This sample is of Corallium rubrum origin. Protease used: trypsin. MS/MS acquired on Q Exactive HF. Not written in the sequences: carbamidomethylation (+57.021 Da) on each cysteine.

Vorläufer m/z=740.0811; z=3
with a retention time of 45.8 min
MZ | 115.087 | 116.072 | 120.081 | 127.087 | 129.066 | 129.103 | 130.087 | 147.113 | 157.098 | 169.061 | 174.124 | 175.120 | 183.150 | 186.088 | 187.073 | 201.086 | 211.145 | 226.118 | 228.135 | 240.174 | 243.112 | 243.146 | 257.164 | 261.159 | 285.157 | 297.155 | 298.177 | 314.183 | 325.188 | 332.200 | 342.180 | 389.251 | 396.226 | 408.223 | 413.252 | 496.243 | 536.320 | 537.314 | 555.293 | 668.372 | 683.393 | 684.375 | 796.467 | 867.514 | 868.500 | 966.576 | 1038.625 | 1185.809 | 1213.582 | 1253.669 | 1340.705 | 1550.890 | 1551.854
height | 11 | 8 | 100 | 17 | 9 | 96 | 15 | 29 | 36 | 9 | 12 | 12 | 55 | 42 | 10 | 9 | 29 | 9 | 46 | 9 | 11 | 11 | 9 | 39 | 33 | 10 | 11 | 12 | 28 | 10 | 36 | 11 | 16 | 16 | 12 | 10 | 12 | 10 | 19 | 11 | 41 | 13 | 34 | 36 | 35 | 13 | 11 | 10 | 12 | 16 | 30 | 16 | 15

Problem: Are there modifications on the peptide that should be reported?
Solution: No, none.

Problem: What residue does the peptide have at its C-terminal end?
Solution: Lysine, symbol K.

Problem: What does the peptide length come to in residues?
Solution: Peptide length = 21 residues.

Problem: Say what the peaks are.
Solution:
  120.081 imm(F)
  129.103 a2+
  183.150 internal-PL-CO
  228.135 internal-IN
  186.088 internal-GQ
  683.393 y5+
  261.159 internal-LF
  342.180 b4+
  867.514 y7+
  157.098 b2+
  796.467 y6+
  285.157 b3+
  1340.705 y12+
  211.145 internal-PL
  147.113 y1+
  325.188 internal-INP
  1253.669 y11+
  130.087 y1-NH3+
  966.576 y8+
  314.183 a4+
  536.320 y4+
  298.177 internal-PLS
  668.372 b7+
  243.146 internal-NK
  243.112 internal-GQG
  389.251 y3+
  332.200 internal-ALF
  257.164 a3+
  201.086 internal-EA

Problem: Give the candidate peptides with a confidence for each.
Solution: VGQGVINPLSSEAVALFFNKK (confidence 99%)

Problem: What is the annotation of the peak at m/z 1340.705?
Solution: The signal at m/z 1340.705 corresponds to y12+, namely the last 12 residues (SSEAVALFFNKK), charge 1+.

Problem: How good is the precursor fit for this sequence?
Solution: The mass error is +2.6 ppm, as the calculated m/z is 740.0792.

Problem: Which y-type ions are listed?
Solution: y1, y3, y4, y5, y6, y7, y8, y11 and y12.